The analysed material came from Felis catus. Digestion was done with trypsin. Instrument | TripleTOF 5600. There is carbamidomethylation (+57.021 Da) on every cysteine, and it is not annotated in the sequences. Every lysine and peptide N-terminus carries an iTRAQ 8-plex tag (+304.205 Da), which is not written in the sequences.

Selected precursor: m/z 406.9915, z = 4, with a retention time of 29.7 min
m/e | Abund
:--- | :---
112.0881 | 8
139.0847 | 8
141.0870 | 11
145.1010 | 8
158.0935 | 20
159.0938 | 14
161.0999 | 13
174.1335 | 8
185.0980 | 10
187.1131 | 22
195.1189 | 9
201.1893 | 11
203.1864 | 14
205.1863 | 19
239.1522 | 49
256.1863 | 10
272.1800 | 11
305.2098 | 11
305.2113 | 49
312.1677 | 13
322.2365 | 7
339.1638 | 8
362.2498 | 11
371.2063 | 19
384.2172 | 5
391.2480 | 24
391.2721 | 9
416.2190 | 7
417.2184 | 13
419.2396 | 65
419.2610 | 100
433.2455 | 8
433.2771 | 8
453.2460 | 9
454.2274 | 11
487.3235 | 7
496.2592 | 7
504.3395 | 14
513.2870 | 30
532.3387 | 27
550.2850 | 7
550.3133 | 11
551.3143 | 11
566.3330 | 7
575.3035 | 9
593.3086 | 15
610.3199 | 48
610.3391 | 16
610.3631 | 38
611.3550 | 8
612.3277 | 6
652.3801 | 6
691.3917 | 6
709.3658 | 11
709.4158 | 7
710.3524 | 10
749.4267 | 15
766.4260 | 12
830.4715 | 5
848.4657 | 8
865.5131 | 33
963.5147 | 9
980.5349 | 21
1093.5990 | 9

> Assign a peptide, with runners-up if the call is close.
NILDVRPPSGPR
Certainty: confident

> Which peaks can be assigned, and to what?
419.2610 is b1 | 305.2113 is cleaved tag | 865.5131 is y8 | 513.2870 is y5 | 532.3387 is b2 | 980.5349 is y9 | 158.0935 is y1-NH3 | 371.2063 is internal-DVR | 610.3391 is y6 | 593.3086 is y6-NH3 | 504.3395 is a2 | 312.1677 is y3-NH3 | 766.4260 is y7 | 1093.5990 is y10 | 963.5147 is y9-NH3 | 848.4657 is y8-NH3 | 112.0881 is imm R-NH3 | 433.2455 is y8^2 | 416.2190 is y4 | 496.2592 is y5-NH3

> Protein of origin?
Coronin (CORO6, A0ABI8AB64), residues 409 to 420.